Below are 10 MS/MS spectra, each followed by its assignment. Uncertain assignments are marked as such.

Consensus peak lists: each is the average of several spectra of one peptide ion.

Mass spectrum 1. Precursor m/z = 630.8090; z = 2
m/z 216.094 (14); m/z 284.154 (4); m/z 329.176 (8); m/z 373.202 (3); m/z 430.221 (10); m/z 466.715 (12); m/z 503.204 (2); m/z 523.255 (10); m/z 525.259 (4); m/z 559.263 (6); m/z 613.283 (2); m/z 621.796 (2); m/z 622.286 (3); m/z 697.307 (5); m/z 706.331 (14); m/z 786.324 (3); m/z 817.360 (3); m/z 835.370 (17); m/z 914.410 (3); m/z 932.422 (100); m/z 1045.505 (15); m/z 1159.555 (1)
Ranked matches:
* TNLPEFEGPEK, probability 0.99
Modified residues: none
Formula: C56H85N13O20
Backbone bonds with an ion: 8 of 10
Residues the ladder does not order: P9-K11
What each peak is: 373.202: y3 | 430.221: y4 | 559.263: y5 | 706.331: y6 | 835.370: y7 | 932.422: y8 | 466.715: y8²⁺ | 1045.505: y9 | 523.255: y9²⁺ | 1159.555: y10 | 216.094: b2 | 329.176: b3 | 817.360: y7-H2O | 914.410: y8-H2O | 621.796: precursor-H2O²⁺ | 622.286: precursor-NH3²⁺ | 503.204: PEFE internal

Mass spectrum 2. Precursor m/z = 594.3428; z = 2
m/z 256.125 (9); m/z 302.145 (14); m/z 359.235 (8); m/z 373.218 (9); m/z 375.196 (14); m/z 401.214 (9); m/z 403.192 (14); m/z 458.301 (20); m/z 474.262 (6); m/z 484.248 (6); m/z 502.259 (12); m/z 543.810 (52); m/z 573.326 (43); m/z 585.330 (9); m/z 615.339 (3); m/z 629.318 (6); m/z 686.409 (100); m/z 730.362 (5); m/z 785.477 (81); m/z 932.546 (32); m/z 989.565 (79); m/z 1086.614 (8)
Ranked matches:
* TPGFVLDVLAR, probability 0.99
Modified residues: none
Formula: C55H90N14O15
Backbone bonds with an ion: 8 of 10
Residues the ladder does not order: L9-R11
What each peak is: 359.235: y3 | 458.301: y4 | 573.326: y5 | 686.409: y6 | 785.477: y7 | 932.546: y8 | 989.565: y9 | 1086.614: y10 | 543.810: y10²⁺ | 256.125: b3 | 403.192: b4 | 502.259: b5 | 615.339: b6 | 730.362: b7 | 484.248: b5-H2O | 375.196: a4 | 474.262: a5 | 585.330: precursor-H2O²⁺ | 302.145: PGF internal | 401.214: PGFV internal | 629.318: PGFVLD internal

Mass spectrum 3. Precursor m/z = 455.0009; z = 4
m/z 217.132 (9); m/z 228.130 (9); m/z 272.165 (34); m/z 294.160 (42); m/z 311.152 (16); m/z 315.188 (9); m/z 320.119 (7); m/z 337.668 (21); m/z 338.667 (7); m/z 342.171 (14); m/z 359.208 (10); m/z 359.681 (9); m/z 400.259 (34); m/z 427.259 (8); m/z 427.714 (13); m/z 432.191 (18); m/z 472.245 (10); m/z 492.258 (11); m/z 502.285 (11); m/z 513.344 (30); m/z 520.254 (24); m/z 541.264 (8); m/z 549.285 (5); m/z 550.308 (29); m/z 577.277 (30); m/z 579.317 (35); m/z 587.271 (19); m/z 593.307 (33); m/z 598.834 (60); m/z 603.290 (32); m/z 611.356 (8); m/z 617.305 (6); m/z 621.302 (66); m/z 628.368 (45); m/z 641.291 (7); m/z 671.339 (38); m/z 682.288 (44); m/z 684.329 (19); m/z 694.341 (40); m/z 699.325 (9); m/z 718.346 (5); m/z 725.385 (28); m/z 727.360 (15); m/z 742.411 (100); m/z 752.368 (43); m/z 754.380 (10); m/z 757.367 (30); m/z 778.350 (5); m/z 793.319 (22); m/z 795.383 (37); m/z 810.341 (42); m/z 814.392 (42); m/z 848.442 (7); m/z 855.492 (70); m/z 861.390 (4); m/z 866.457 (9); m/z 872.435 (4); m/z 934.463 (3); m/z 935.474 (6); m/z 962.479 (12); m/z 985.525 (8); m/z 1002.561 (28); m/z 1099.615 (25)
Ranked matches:
* RHPETPPFLNDIKPR, probability 0.99
Modified residues: none
Formula: C82H129N25O22
Backbone bonds with an ion: 11 of 14
Residues the ladder does not order: R1-H2, P3-E4, P14-R15
What each peak is: 272.165: y2 | 400.259: y3 | 513.344: y4 | 628.368: y5 | 742.411: y6 | 855.492: y7 | 1002.561: y8 | 1099.615: y9 | 550.308: y9²⁺ | 598.834: y10²⁺ | 294.160: b2 | 520.254: b4 | 621.302: b5 | 311.152: b5²⁺ | 718.346: b6 | 359.681: b6²⁺ | 962.479: b8 | 725.385: y6-NH3 | 985.525: y8-NH3 | 603.290: b5-H2O | 492.258: a4 | 593.307: a5 | 934.463: a8 | 228.130: LN internal | 342.171: PPF internal | 472.245: PFLN internal | 587.271: PFLND internal | 684.329: PPFLND internal

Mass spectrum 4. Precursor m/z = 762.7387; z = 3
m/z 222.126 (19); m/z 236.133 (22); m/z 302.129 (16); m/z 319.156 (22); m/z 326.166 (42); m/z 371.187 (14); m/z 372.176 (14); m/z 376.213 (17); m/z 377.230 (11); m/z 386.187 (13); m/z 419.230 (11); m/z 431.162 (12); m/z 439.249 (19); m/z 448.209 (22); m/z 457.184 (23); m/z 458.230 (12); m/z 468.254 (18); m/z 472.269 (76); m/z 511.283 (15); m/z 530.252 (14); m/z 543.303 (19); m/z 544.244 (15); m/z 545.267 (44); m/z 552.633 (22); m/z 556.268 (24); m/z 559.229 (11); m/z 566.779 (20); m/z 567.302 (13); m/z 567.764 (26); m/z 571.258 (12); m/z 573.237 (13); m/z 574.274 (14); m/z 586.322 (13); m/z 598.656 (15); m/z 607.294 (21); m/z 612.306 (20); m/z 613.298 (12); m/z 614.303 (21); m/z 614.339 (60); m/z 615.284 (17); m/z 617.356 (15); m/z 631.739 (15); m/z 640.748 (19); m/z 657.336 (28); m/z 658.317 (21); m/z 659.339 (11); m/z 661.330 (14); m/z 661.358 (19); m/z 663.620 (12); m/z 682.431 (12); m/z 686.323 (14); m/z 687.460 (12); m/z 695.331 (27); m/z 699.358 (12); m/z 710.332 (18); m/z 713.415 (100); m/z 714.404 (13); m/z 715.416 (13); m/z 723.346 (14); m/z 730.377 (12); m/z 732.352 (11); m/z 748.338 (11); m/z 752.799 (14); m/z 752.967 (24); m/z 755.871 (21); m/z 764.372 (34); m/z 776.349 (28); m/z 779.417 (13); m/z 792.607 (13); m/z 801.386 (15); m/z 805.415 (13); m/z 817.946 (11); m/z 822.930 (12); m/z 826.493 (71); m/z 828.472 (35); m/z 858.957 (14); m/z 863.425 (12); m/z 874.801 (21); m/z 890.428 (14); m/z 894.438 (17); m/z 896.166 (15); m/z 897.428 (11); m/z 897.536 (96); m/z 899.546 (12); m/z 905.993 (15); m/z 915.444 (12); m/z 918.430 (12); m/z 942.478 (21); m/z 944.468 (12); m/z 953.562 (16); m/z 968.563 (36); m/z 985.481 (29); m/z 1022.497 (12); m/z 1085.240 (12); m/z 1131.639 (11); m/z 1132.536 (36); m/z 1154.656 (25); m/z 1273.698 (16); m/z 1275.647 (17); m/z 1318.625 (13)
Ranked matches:
* TAEELLADAAFWAALVAAPVEK, probability 0.99
Modified residues: none
Formula: C106H164N24O32
Backbone bonds with an ion: 13 of 21
Residues the ladder does not order: T1-E3, A7-A10, P19-K22
What each peak is: 472.269: y4 | 543.303: y5 | 614.339: y6 | 713.415: y7 | 826.493: y8 | 897.536: y9 | 968.563: y10 | 1154.656: y11 | 302.129: b3 | 431.162: b4 | 544.244: b5 | 657.336: b6 | 985.481: b10 | 1132.536: b11 | 1318.625: b12 | 863.425: y17-NH3²⁺ | 326.166: PVE internal | 371.187: LADA internal | 372.176: EEL internal

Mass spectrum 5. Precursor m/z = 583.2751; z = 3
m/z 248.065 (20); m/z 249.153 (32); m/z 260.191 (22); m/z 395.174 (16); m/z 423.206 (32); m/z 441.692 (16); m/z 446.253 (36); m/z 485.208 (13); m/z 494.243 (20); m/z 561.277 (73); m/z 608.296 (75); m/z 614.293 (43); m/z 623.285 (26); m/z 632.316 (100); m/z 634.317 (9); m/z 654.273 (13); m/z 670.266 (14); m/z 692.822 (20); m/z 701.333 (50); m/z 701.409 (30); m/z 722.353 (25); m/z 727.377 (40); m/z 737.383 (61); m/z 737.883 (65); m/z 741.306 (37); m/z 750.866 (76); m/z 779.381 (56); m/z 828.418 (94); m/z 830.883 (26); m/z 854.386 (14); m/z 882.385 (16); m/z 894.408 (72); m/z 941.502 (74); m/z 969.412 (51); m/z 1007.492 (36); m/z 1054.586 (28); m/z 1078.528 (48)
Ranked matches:
* SC[Carbamidomethyl]VWHALDFADGELK, probability 0.99
Modified residues: carbamidomethylation on C2
Formula: C78H114N20O24S
Backbone bonds with an ion: 12 of 14
Residues the ladder does not order: G12-E13, L14-K15
What each peak is: 260.191: y2 | 446.253: y4 | 561.277: y5 | 632.316: y6 | 779.381: y7 | 894.408: y8 | 1007.492: y9 | 1078.528: y10 | 608.296: y11²⁺ | 701.333: y12²⁺ | 750.866: y13²⁺ | 830.883: y14²⁺ | 248.065: b2 | 670.266: b5 | 741.306: b6 | 854.386: b7 | 969.412: b8 | 485.208: b8²⁺ | 692.822: y12-NH3²⁺ | 395.174: WHA internal | 423.206: VWH internal | 494.243: VWHA internal

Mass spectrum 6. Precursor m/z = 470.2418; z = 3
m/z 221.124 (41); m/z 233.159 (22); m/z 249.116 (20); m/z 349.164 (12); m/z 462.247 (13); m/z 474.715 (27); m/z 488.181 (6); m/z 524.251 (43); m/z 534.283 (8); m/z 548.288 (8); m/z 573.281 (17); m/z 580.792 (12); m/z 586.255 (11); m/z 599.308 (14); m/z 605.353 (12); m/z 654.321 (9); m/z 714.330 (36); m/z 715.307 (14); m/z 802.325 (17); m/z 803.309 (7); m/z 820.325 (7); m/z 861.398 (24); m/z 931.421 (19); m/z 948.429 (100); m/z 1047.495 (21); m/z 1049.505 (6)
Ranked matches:
* TFIVSFDHISDK, probability 0.99
Modified residues: none
Formula: C65H97N15O20
Backbone bonds with an ion: 9 of 11
Residues the ladder does not order: S10-K12
What each peak is: 349.164: y3 | 462.247: y4 | 599.308: y5 | 714.330: y6 | 861.398: y7 | 948.429: y8 | 474.715: y8²⁺ | 1047.495: y9 | 524.251: y9²⁺ | 580.792: y10²⁺ | 654.321: y11²⁺ | 249.116: b2 | 548.288: b5 | 221.124: a2

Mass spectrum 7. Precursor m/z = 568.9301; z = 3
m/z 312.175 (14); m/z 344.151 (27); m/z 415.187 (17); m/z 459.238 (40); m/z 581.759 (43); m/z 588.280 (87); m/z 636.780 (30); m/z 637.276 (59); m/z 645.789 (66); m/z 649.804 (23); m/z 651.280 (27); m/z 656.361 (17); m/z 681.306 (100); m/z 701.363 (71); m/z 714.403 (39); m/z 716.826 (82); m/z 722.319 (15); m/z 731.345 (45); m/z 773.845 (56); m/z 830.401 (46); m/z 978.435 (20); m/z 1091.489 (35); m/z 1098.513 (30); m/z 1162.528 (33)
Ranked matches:
* SANAAQANM[Oxidation]ELEFHR, probability 0.99
Modified residues: oxidation on M9
Formula: C70H109N23O25S
Backbone bonds with an ion: 10 of 14
Residues the ladder does not order: S1-A2, A7-M9, H14-R15
What each peak is: 312.175: y2 | 459.238: y3 | 588.280: y4 | 701.363: y5 | 830.401: y6 | 581.759: y9²⁺ | 645.789: y10²⁺ | 681.306: y11²⁺ | 716.826: y12²⁺ | 773.845: y13²⁺ | 344.151: b4 | 415.187: b5 | 1098.513: y9-CH4SO | 636.780: y10-H2O²⁺ | 637.276: y10-NH3²⁺

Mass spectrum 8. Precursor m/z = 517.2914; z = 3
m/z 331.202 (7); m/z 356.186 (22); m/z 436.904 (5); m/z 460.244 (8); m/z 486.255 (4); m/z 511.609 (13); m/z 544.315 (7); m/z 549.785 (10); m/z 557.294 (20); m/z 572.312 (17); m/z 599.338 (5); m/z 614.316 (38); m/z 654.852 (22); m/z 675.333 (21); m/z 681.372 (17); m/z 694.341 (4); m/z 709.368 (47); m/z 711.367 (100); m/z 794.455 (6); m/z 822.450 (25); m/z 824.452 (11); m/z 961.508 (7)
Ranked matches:
* QLPIHHIPGPEGVR, probability 0.99
Modified residues: none
Formula: C70H112N22O18
Backbone bonds with an ion: 9 of 13
Residues the ladder does not order: Q1-L2, P3-I4, G12-R14
What each peak is: 331.202: y3 | 460.244: y4 | 557.294: y5 | 614.316: y6 | 711.367: y7 | 356.186: y7²⁺ | 824.452: y8 | 961.508: y9 | 549.785: y10²⁺ | 654.852: y12²⁺ | 436.904: y12³⁺ | 694.341: y7-NH3 | 572.312: b5-NH3 | 709.368: b6-NH3 | 822.450: b7-NH3 | 511.609: precursor-NH3³⁺

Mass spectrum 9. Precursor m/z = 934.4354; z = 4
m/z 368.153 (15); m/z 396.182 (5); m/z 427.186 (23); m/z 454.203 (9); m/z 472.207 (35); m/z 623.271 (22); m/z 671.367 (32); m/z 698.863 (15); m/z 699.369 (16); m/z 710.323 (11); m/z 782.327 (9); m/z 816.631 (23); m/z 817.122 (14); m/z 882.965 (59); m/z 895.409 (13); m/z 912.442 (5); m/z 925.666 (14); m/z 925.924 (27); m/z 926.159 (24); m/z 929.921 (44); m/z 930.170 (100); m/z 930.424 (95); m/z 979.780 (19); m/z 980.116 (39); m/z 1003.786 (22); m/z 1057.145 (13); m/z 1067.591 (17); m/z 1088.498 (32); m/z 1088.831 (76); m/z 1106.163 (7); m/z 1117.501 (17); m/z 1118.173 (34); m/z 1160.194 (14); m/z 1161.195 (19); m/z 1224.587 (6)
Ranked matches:
* QQQSPASAPTESTHELTVVEANVAEHVSC[Carbamidomethyl]DEQQK, probability 0.60
What each peak is: 979.780: y26³⁺ | 1088.498: y30³⁺ | 1117.501: y31³⁺ | 1160.194: y32³⁺ | 472.207: b4 | 895.409: b9 | 368.153: b3-NH3 | 454.203: b4-H2O | 623.271: b6-NH3 | 929.921: precursor-H2O⁴⁺ | 930.170: precursor-NH3⁴⁺ | 930.424: precursor-NH3⁴⁺+i | 980.116: y26³⁺+i | 1088.831: y30³⁺+i

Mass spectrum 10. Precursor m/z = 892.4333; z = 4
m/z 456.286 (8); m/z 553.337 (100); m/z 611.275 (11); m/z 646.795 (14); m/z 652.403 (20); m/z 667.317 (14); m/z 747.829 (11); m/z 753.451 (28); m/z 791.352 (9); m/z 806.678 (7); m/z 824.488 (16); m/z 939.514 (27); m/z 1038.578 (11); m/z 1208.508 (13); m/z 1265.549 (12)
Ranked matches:
* RHNSATPAEQEAMASAC[Carbamidomethyl]GFGGVDALVDATVPPAIR, probability 0.90
Modified residues: carbamidomethylation on C17
Formula: C150H240N46O51S2
Backbone bonds with an ion: 13 of 34
Residues the ladder does not order: R1-T6, P7-E11, M13-A14, A16-A24, P32-R35
What each peak is: 456.286: y4 | 553.337: y5 | 652.403: y6 | 753.451: y7 | 824.488: y8 | 939.514: y9 | 1038.578: y10 | 667.317: b6 | 611.275: b11²⁺ | 646.795: b12²⁺ | 747.829: b14²⁺ | 791.352: b15²⁺ | 1208.508: b24²⁺

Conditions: The specimen is from Zea mays. Fragmentation | CID.